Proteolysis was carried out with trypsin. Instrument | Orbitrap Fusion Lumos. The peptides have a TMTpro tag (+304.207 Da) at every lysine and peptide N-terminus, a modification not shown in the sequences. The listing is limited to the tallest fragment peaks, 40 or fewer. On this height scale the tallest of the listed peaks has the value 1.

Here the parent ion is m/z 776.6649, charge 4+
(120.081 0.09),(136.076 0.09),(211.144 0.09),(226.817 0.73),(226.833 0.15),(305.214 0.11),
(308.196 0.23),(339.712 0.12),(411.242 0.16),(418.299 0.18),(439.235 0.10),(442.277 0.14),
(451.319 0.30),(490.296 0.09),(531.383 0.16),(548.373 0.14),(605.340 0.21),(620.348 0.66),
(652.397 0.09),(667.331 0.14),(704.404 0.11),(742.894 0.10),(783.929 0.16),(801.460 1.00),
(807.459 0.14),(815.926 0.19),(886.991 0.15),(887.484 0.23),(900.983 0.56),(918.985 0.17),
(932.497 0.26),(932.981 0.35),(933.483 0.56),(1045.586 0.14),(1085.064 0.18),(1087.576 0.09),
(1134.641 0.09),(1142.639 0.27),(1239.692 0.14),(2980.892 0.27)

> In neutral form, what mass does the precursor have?
Take the m/z, subtract 1.00728, multiply what remains by 4, and you get 3102.630 Da.

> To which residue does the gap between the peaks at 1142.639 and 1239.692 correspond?
The two peaks differ by 97.053; this matches proline (P), residue mass 97.053.

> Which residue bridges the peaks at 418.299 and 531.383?
A residue mass of 113.084, that of leucine or isoleucine (L/I), matches the observed gap of 113.084.

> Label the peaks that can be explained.
m/z 442.28: y4
m/z 605.34: y5 +Y
m/z 704.40: y6 +V
m/z 801.46: y7 +P
m/z 932.50: y8 +M
m/z 1045.59: y9 +L
m/z 1142.64: y10 +P
m/z 1239.69: y11 +P
m/z 620.35: y11++
m/z 418.30: b1 +I
m/z 531.38: b2 +I
m/z 807.46: b4 +M(ox)E
m/z 815.93: b10++
m/z 932.98: b12++ +PH
m/z 1134.64: b7-CH4SO
m/z 211.14: internal PL
m/z 308.20: internal PPL
m/z 439.24: internal PPLM
m/z 120.08: F immonium
m/z 136.08: Y immonium
m/z 305.21: whole tag
m/z 933.48: b12++ isotope

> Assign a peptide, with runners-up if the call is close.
{"IIM(ox)EYLDERFPHPPLMPVYPVAR": "99%"}

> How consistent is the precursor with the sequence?
m/z calculated: 776.6663. Resulting error: -1.8 ppm.